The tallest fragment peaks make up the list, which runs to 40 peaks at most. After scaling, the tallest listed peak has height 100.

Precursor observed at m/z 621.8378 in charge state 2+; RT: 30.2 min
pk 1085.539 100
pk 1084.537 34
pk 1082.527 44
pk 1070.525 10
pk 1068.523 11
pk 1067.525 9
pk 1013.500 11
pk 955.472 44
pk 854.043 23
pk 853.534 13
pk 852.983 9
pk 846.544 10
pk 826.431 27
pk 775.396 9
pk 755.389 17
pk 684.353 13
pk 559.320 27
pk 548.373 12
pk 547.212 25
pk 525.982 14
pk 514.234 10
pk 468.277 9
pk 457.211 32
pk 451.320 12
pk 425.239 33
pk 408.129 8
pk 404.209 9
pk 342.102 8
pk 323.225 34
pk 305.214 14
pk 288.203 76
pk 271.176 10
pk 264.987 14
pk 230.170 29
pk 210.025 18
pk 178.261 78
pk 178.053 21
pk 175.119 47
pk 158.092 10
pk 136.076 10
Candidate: [TMTpro]-YSEAAELR, 99%
Molecular formula: C48[13C]7H88N12[15N]2O18 | Calculated monoisotopic mass: 1241.6577 Da | Mass error: +2.7 ppm | Explained intensity: 33% | Cleavages seen: 6 of 7 | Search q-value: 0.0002 | Protein match: PALM2-AKAP2 fusion protein (Pakap, O54931) | Protein positions: 900-907 | Protein's organism: Mus musculus
Identified fragments: {"136.08": "imm Y", "158.09": "y1-NH3", "175.12": "y1", "271.18": "y2-NH3", "288.20": "y2", "305.21": "cleaved tag", "468.28": "b1", "559.32": "y5", "684.35": "b3", "755.39": "b4", "775.40": "y7", "826.43": "b5", "955.47": "b6"}

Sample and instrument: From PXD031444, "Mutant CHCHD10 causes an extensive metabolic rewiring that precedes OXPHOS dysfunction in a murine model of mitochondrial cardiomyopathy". The sample was sourced from Mus musculus. Digested with trypsin. MS/MS on Orbitrap Fusion Lumos, fragmentation by HCD.